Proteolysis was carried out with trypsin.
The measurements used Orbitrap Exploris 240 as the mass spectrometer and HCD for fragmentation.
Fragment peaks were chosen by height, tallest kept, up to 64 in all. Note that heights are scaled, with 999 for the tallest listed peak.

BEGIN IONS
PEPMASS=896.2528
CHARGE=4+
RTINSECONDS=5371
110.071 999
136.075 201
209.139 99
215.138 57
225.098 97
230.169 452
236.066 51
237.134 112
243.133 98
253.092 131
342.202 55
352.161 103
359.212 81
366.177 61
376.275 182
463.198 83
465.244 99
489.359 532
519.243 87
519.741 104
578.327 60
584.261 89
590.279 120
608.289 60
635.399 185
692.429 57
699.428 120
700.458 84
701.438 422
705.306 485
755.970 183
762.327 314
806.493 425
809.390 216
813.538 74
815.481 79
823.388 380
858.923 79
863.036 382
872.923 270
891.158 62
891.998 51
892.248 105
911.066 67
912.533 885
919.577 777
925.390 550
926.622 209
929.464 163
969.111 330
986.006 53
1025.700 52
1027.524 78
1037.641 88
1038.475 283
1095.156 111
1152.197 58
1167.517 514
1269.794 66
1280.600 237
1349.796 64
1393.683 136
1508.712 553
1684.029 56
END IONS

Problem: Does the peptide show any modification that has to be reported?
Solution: Yes, a TMT 6/10/11-plex tag on the N-terminus, carbamidomethylation on C2, deamidation on N4, a TMT 6/10/11-plex tag on K19 and a TMT 6/10/11-plex tag on K25.

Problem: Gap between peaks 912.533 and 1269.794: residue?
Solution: They sit 357.261 apart, and that matches lysine (K) with a TMT 6/10/11-plex tag (residue mass 357.258).

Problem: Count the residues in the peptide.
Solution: 25 residues.

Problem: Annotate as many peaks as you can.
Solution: 376.275 y1 +K[TMT6plex]; 489.359 y2 +L; 701.438 y4 +PD; 815.481 y5 +N; 912.533 y6 +P; 1269.794 y7 +K[TMT6plex]; 635.399 y7^2; 699.428 y8^2 +Q; 755.970 y9^2 +L; 806.493 y10^2 +T; 863.036 y11^2 +L; 919.577 y12^2 +L; 969.111 y13^2 +V; 1037.641 y14^2 +H; 1095.156 y15^2 +D; 359.212 b1 +[TMT6plex]-E; 519.243 b2 +C[Carbamidomethyl]; 590.279 b3 +A; 705.306 b4 +N[Deamidated]; 762.327 b5 +G; 925.390 b6 +Y; 1038.475 b7 +L; 1167.517 b8 +E; 1280.600 b9 +L; 1393.683 b10 +L; 1508.712 b11 +D; 823.388 b12^2 +H; 872.923 b13^2 +V; 929.464 b14^2 +L; 986.006 b15^2 +L; 911.066 y12-NH3^2; 1027.524 b16-H2O^2; 891.998 precursor-NH3^4; 209.139 internal-HV-CO; 215.138 internal-LT; 225.098 internal-DH-CO; 237.134 internal-HV; 243.133 internal-LE; 253.092 internal-DH; 342.202 internal-LLD; 352.161 internal-DHV; 366.177 internal-LDH; 465.244 internal-LDHV; 700.458 internal-TLQK[TMT6plex]; 110.071 imm H; 136.075 imm Y; 230.169 cleaved tag; 892.248 precursor-NH3^4 iso1

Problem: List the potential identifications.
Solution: [TMT6plex]-EC[Carbamidomethyl]AN[Deamidated]GYLELLDHVLLTLQK[TMT6plex]PNPDLK[TMT6plex]
Confidence: very high

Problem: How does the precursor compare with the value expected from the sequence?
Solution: The error is +1.0 ppm relative to the theoretical m/z of 896.2519.

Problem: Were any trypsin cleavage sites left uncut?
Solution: Zero missed sites.